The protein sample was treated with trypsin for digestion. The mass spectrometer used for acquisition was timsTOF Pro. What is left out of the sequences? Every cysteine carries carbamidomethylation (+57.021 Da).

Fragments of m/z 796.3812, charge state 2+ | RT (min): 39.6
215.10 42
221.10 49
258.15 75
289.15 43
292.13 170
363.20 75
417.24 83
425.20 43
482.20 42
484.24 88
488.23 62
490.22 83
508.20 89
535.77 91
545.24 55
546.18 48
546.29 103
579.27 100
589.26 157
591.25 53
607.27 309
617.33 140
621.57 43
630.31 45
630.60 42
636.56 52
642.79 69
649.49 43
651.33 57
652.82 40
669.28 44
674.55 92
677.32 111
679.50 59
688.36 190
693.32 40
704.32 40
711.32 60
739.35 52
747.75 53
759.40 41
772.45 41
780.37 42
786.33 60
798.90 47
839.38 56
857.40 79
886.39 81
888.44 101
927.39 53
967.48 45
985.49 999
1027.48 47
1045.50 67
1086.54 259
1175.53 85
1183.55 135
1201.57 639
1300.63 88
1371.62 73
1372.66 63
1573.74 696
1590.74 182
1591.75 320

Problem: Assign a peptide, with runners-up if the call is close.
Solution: GYAVDTPEAAAEAAQK
Assignment confidence: 0.99

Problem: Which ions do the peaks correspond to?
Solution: 985.49 y(10) | 1201.57 y(12) | 1591.75 parent | 607.27 b(6) | 1086.54 y(11) | 688.36 y(7) | 292.13 b(3) | 589.26 b(6)-H2O | 617.33 y(6) | 1183.55 y(12)-H2O | 677.32 y(14)-H2O++ | 546.29 y(5) | 888.44 y(9) | 579.27 a(6) | 1300.63 y(13) | 484.24 y(10)-H2O++ | 1175.53 b(12) | 417.24 y(4) | 886.39 b(9)-H2O | 258.15 y(2)-NH3 | 221.10 b(2) | 967.48 y(10)-H2O | 215.10 VD internal | 759.40 y(8) | 704.32 b(7)

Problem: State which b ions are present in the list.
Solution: b2, b3, b6, b7 and b12.